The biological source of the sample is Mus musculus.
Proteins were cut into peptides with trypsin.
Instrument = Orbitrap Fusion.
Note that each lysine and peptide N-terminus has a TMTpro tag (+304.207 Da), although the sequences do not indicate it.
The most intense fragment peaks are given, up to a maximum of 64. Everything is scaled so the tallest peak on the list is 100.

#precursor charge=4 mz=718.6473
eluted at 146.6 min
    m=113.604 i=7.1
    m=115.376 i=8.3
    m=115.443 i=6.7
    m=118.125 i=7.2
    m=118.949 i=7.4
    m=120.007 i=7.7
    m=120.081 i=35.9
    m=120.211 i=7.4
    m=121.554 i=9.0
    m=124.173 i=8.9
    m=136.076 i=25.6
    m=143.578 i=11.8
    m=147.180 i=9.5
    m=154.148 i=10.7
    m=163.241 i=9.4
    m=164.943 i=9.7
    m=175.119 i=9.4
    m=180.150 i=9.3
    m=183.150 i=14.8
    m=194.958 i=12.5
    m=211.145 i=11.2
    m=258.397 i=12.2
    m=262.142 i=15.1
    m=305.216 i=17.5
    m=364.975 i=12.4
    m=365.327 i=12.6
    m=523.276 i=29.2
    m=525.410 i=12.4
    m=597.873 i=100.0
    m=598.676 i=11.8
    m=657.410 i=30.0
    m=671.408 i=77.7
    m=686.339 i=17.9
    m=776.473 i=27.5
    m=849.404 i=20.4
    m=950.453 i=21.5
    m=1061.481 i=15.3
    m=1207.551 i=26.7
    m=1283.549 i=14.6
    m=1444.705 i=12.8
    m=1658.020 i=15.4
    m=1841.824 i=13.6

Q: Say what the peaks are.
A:
y1 175.119
y4 523.276
y4++ 262.142
y5 686.339
y6 849.404
y7 950.453
y9 1207.551
b6++ 597.873
b7++ 671.408
b9++ 776.473
y8-NH3 1061.481
internal PL-CO 183.150
internal PL 211.145
F immonium 120.081
Y immonium 136.076
tag ion 305.216

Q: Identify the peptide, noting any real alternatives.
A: TLGGEKFPLIEQTYYPNHR (0.99)

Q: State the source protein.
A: Synapsin-2 (Syn2, Q64332), residues 239 to 257.

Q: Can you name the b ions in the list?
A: b6, b7 and b9.

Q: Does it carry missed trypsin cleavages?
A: missed=1; after K6.